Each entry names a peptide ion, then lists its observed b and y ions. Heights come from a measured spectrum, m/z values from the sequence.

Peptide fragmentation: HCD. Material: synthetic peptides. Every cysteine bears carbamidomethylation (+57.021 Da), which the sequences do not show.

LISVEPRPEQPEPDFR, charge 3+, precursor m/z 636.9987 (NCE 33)
(175.119, 5) y1
(227.175, 14) b2
(314.207, 4) b3
(322.187, 76) y2
(380.685, 1) y6(2+)
(413.276, 1) b4
(437.214, 1) y3
(534.267, 14) y4
(542.318, 1) b5
(557.762, 1) y9(2+)
(635.812, 1) y10(2+)
(663.310, 1) y5
(684.339, 48) y11(2+)
(748.860, 8) y12(2+)
(760.362, 6) y6
(798.394, 10) y13(2+)
(841.910, 100) y14(2+)
(888.421, 3) y7
(898.452, 8) y15(2+)
(1021.568, 1) b9
(1114.516, 6) y9

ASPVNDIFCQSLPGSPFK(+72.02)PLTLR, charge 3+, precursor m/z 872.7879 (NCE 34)
(159.076, 4) b2
(175.119, 55) y1
(256.129, 2) b3
(288.203, 12) y2
(300.197, 2) y5(2+)
(355.198, 3) b4
(389.251, 3) y3
(400.255, 2) y6(2+)
(469.241, 2) b5
(473.790, 2) y7(2+)
(522.316, 22) y8(2+)
(565.832, 3) y9(2+)
(584.267, 3) b6
(599.388, 56) y5
(642.869, 15) y11(2+)
(697.352, 6) b7
(799.504, 14) y6
(844.420, 5) b8
(886.972, 3) y15(2+)
(946.572, 12) y7
(1043.625, 55) y8
(1130.657, 10) y9
(1181.117, 2) y20(2+)
(1187.678, 18) y10
(1284.731, 100) y11
(1397.815, 2) y12

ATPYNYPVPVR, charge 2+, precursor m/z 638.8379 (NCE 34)
(173.092, 18) b2
(175.119, 29) y1
(270.145, 1) b3
(274.187, 1) y2
(284.184, 1) y5(2+)
(371.240, 16) y3
(470.309, 4) y4
(547.251, 1) b5
(552.795, 12) y9(2+)
(567.361, 100) y5
(603.319, 1) y10(2+)
(710.314, 1) b6
(730.425, 32) y6
(844.468, 64) y7
(1007.531, 33) y8
(1104.584, 39) y9
(1205.631, 1) y10

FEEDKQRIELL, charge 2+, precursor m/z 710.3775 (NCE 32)
(132.102, 10) y1
(245.186, 24) y2
(277.118, 80) b2
(406.161, 13) b3
(450.287, 6) y7(2+)
(467.225, 23) b7(2+)
(507.801, 7) y8(2+)
(521.188, 11) b4
(523.767, 11) b8(2+)
(572.322, 25) y9(2+)
(588.288, 100) b9(2+)
(636.843, 34) y10(2+)
(643.414, 24) y5
(644.830, 50) b10(2+)
(771.472, 43) y6
(777.341, 8) b6
(899.567, 34) y7
(933.442, 13) b7
(1014.594, 41) y8
(1046.526, 8) b8
(1143.637, 63) y9
(1175.569, 21) b9
(1272.679, 10) y10

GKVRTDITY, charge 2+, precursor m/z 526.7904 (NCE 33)
(182.081, 61) y1
(186.124, 8) b2
(283.129, 47) y2
(285.192, 2) b3
(329.188, 29) b6(2+)
(385.730, 12) b7(2+)
(436.253, 19) b8(2+)
(441.293, 4) b4
(542.341, 3) b5
(657.368, 100) b6
(768.389, 7) y6
(770.452, 65) b7
(867.457, 22) y7
(871.500, 32) b8

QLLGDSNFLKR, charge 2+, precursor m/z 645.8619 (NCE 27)
(175.119, 20) y1
(242.150, 53) b2
(303.214, 7) y2
(355.234, 33) b3
(382.724, 13) y6(2+)
(416.298, 7) y3
(468.749, 20) y8(2+)
(525.291, 60) y9(2+)
(581.833, 13) y10(2+)
(677.409, 7) y5
(764.441, 47) y6
(879.468, 20) y7
(936.490, 100) y8
(1049.574, 100) y9

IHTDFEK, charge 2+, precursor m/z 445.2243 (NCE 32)
(147.113, 31) y1
(251.150, 52) b2
(276.155, 10) y2
(352.198, 4) b3
(388.682, 100) y6(2+)
(423.224, 25) y3
(467.225, 5) b4
(538.251, 10) y4
(614.293, 5) b5
(639.298, 68) y5
(743.336, 3) b6
(776.357, 19) y6

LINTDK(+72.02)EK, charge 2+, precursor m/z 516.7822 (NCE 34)
(147.113, 5) y1
(227.175, 13) b2
(276.155, 4) y2
(341.218, 2) b3
(403.698, 1) y6(2+)
(476.271, 15) y3
(591.298, 11) y4
(692.346, 19) y5
(806.389, 100) y6
(919.473, 16) y7

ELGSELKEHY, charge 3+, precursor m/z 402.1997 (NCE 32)
(182.081, 59) y1
(243.134, 5) b2
(319.140, 75) y2
(345.184, 16) y5(2+)
(387.187, 8) b4
(409.706, 7) y6(2+)
(448.183, 34) y3
(453.222, 46) y7(2+)
(481.733, 100) y8(2+)
(576.278, 69) y4
(689.362, 71) y5
(818.404, 26) y6

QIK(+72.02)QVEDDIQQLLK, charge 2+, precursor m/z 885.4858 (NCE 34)
(147.113, 27) y1
(242.150, 38) b2
(260.197, 33) y2
(373.281, 28) y3
(429.258, 2) y7(2+)
(442.266, 52) b3
(457.235, 1) b7(2+)
(501.340, 31) y4
(570.325, 11) b4
(629.398, 28) y5
(669.393, 5) b5
(699.349, 1) b11(2+)
(742.482, 28) y6
(764.914, 4) y12(2+)
(798.436, 3) b6
(857.509, 26) y7
(913.463, 3) b7
(972.536, 41) y8
(1028.490, 11) b8
(1101.579, 100) y9
(1141.573, 5) b9
(1200.647, 98) y10
(1269.632, 5) b10
(1328.706, 45) y11
(1528.822, 45) y12